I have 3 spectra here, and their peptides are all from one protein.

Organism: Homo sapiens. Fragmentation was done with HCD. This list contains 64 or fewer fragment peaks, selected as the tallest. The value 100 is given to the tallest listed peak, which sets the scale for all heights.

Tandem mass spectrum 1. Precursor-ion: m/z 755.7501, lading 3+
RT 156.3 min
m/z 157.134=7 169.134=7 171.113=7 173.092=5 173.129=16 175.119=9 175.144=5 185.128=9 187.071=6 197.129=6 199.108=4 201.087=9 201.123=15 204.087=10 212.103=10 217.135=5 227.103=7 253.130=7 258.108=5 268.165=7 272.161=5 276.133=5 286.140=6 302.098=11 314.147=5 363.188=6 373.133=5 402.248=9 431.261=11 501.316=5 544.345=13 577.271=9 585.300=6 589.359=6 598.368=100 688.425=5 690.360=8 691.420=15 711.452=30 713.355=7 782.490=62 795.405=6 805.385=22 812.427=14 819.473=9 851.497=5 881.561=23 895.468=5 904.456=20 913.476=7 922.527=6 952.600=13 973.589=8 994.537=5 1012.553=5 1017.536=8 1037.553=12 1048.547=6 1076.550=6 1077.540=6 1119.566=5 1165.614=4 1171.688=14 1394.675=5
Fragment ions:
| m/z | ion |
|---|---|
| 175.119 | y1+ |
| 402.248 | y4+ |
| 501.316 | y5+ |
| 598.368 | y6+ |
| 711.452 | y7+ |
| 782.490 | y8+ |
| 881.561 | y9+ |
| 952.600 | y10+ |
| 201.123 | b2+ |
| 272.161 | b3+ |
| 585.300 | b6+ |
| 713.355 | b7+ |
| 812.427 | b8+ |
| 913.476 | b9+ |
| 1012.553 | b10+ |
| 795.405 | b8-NH3+ |
| 895.468 | b9-H2O+ |
| 994.537 | b10-H2O+ |
| 173.129 | a2+ |
| 157.134 | internal LA-CO |
| 169.134 | internal PV-CO |
| 171.113 | internal AV |
| 173.092 | internal EA-CO |
| 185.128 | internal LA |
| 187.071 | internal GE |
| 197.129 | internal PV |
| 201.087 | internal EA |
| 258.108 | internal GEA |
| 268.165 | internal PVA |
| 302.098 | internal DGE |
| 314.147 | internal QGQ |
Candidates, best first:
#1 SLAQGQQVTVDGEAVALPVAVGR	0.90

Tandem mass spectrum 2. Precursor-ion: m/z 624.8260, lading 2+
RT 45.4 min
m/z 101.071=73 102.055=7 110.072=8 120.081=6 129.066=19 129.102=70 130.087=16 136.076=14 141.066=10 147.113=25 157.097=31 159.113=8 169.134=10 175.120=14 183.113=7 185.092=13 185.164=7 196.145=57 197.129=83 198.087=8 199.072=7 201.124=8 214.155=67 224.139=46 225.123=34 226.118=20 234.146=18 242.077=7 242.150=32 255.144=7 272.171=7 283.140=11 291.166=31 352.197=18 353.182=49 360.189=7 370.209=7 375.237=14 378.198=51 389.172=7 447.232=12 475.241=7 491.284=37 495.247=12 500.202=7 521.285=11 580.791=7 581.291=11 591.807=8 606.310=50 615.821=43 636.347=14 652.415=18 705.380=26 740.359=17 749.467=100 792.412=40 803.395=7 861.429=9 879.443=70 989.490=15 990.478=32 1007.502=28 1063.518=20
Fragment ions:
| m/z | ion |
|---|---|
| 147.113 | y1+ |
| 234.146 | y2+ |
| 291.166 | y3+ |
| 378.198 | y4+ |
| 491.284 | y5+ |
| 606.310 | y6+ |
| 705.380 | y7+ |
| 792.412 | y8+ |
| 879.443 | y9+ |
| 1007.502 | y10+ |
| 242.150 | b2+ |
| 370.209 | b3+ |
| 129.102 | y1-H2O+ |
| 130.087 | y1-NH3+ |
| 360.189 | y4-H2O+ |
| 861.429 | y9-H2O+ |
| 989.490 | y10-H2O+ |
| 990.478 | y10-NH3+ |
| 495.247 | y10-H2O++ |
| 224.139 | b2-H2O+ |
| 225.123 | b2-NH3+ |
| 352.197 | b3-H2O+ |
| 353.182 | b3-NH3+ |
| 740.359 | b7-H2O+ |
| 101.071 | a1+ |
| 214.155 | a2+ |
| 615.821 | parent-H2O++ |
| 183.113 | internal LS-H2O |
| 201.124 | internal LS |
Candidates, best first:
#1 QLQSSVDLSGSK	0.99

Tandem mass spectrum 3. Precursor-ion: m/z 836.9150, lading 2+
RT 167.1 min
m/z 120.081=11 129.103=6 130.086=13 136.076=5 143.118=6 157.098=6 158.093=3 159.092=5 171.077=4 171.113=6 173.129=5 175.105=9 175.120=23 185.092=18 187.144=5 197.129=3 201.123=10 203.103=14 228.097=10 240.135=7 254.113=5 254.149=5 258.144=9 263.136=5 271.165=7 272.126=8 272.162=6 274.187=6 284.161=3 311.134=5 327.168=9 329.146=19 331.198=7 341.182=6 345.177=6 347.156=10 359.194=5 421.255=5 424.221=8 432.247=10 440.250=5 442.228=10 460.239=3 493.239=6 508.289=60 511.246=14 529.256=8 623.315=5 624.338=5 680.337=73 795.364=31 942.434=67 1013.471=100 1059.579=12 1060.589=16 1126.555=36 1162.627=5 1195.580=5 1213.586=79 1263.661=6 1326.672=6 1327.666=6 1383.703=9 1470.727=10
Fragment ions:
| m/z | ion |
|---|---|
| 175.120 | y1+ |
| 274.187 | y2+ |
| 421.255 | y3+ |
| 508.289 | y4+ |
| 623.315 | y5+ |
| 680.337 | y6+ |
| 795.364 | y7+ |
| 942.434 | y8+ |
| 1013.471 | y9+ |
| 1126.555 | y10+ |
| 1213.586 | y11+ |
| 1326.672 | y12+ |
| 1383.703 | y13+ |
| 1470.727 | y14+ |
| 203.103 | b2+ |
| 347.156 | b4+ |
| 460.239 | b5+ |
| 158.093 | y1-NH3+ |
| 1195.580 | y11-H2O+ |
| 185.092 | b2-H2O+ |
| 272.126 | b3-H2O+ |
| 329.146 | b4-H2O+ |
| 442.228 | b5-H2O+ |
| 432.247 | a5+ |
| 143.118 | internal GL-CO |
| 171.113 | internal GL |
| 173.129 | internal LS-CO |
| 201.123 | internal LS |
| 240.135 | internal SGL-H2O |
| 254.149 | internal SLA-H2O |
| 258.144 | internal SGL |
| 272.162 | internal SLA |
| 345.177 | internal SGLS |
| 359.194 | internal TSGL |
| 120.081 | imm(F) |
| 1327.666 | y12+ 13C |
Candidates, best first:
#1 TTSGLSLAFDGDSFVR	0.99

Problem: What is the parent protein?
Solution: IgGFc-binding protein (FCGBP, Q9Y6R7).